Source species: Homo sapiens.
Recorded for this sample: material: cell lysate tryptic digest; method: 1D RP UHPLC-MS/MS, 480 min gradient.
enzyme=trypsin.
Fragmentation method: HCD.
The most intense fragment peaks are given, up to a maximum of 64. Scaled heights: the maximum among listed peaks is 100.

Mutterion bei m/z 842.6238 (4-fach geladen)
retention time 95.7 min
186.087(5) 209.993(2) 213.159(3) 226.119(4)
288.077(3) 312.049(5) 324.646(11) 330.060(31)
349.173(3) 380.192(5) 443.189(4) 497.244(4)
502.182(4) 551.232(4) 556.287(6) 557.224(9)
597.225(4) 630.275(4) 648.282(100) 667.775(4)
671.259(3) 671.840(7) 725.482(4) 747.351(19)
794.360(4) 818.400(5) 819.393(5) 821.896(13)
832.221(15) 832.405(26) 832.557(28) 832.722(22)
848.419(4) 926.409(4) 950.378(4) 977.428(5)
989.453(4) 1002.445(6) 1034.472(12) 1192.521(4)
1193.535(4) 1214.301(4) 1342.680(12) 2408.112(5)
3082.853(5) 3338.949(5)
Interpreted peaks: 349.173 (y3), 551.232 (y5), 648.282 (y6), 324.646 (y6++), 747.351 (y7), 818.400 (y8), 1034.472 (y10), 1192.521 (y12), 186.087 (b2), 443.189 (b4), 557.224 (b5), 630.275 (y6-H2O), 977.428 (y20-NH3++), 597.225 (b6-NH3), 226.119 (int PQ), 380.192 (int PGPQ), 502.182 (int PSDSD)
Match: NAEQNGPVDGQGDNPGPQAAEQGTDTAVPSDSDK with an M+1 precursor [80%]
Measured neutral mass: 3366.466 Da (M+1 peak)